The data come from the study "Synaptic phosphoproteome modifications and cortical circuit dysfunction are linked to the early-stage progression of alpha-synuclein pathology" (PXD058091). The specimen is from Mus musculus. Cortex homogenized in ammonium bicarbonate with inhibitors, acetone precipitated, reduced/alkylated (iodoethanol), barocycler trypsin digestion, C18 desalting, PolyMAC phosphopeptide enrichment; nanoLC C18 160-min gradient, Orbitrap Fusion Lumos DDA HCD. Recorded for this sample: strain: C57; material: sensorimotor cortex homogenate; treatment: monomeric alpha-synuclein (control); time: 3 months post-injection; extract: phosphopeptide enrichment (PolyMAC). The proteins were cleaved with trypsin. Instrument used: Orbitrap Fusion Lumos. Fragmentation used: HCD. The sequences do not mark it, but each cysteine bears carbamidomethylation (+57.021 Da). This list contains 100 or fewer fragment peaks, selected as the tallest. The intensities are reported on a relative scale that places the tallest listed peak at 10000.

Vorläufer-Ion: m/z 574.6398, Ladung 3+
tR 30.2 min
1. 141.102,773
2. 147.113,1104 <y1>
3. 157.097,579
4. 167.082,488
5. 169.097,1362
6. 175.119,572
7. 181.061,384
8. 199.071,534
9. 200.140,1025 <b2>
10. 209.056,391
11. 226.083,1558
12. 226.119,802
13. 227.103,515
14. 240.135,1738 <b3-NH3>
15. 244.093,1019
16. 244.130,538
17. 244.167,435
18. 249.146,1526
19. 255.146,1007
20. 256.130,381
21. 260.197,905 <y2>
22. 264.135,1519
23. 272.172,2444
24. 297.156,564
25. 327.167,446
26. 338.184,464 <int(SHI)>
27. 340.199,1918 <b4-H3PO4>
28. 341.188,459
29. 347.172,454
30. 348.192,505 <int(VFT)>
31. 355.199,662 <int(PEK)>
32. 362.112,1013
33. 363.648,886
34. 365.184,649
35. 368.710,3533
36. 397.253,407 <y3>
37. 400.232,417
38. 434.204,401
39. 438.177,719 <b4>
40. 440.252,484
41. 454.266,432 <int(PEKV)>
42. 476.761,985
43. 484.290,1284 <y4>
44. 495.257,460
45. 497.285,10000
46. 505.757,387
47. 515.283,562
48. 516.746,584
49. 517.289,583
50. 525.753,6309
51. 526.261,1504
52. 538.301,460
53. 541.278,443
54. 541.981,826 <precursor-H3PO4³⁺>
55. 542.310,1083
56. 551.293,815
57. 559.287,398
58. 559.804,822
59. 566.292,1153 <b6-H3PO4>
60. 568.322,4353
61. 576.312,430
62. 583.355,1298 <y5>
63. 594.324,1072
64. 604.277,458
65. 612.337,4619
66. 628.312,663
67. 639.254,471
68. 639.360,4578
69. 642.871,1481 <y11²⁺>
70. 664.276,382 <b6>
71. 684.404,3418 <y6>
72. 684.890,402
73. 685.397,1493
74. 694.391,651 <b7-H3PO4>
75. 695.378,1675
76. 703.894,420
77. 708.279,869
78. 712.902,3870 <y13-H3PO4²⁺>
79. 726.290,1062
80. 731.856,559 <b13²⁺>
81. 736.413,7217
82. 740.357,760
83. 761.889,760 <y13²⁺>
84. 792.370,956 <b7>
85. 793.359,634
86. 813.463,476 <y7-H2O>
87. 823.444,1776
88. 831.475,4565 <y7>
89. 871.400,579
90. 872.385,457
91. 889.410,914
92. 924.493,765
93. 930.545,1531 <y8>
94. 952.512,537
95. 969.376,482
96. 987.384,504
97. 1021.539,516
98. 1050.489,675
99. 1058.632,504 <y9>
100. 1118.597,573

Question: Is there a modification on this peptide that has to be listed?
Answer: Yes. To report: phosphorylation on T4.

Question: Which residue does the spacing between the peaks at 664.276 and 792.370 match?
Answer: The two peaks differ by 128.094; this matches lysine (K), residue mass 128.095.

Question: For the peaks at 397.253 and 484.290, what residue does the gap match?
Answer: It works out to 87.037, which fits serine (S) (residue mass 87.032).

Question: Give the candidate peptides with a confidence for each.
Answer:
* AKGT(+79.97)PEKVFTVSHIK (0.99)

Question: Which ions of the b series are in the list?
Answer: b2, b4, b6, b7 and b13.

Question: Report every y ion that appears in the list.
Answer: y1, y2, y3, y4, y5, y6, y7, y8, y9, y11 and y13.

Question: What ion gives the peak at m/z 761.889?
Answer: m/z 761.889: y13²⁺, the last 13 residues (GTPEKVFTVSHIK), charge 2+.

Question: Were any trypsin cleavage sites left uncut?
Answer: n = 2; after K2 and K7.